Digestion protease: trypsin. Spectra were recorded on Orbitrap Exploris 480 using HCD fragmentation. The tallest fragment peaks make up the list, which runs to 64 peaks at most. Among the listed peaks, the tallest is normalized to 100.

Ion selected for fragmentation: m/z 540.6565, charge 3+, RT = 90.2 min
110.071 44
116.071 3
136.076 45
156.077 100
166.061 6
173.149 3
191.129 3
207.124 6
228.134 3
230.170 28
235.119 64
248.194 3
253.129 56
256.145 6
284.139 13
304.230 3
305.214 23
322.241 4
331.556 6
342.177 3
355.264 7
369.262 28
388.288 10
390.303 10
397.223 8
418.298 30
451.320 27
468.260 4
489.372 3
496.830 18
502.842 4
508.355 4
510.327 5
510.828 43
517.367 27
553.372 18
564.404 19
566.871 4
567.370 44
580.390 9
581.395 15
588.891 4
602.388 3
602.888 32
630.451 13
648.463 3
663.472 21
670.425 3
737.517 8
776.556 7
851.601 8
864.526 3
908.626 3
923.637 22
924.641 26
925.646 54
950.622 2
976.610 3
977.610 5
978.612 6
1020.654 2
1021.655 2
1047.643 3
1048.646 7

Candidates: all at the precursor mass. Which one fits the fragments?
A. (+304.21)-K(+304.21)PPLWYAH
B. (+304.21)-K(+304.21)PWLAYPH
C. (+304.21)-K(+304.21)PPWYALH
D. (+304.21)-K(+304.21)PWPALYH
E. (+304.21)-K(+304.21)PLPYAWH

B, peptide (+304.21)-K(+304.21)PWLAYPH. Matched b and y fragment ions: 3 for A, 8 for B, 3 for C, 5 for D and 3 for E.

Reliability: 98%
Explained peaks:
  156.077 y1
  235.119 y2-H2O
  253.129 y2
  136.076 immonium Y
  567.370 b4++
  110.071 immonium H
  510.828 b3++
  602.888 b5++
  369.262 b1++
  305.214 intact tag
  284.139 internal PW
  397.223 internal PWL
  737.517 b1
  256.145 internal PW-CO
  468.260 internal PWLA
  1021.655 b3 M+1
  1020.654 b3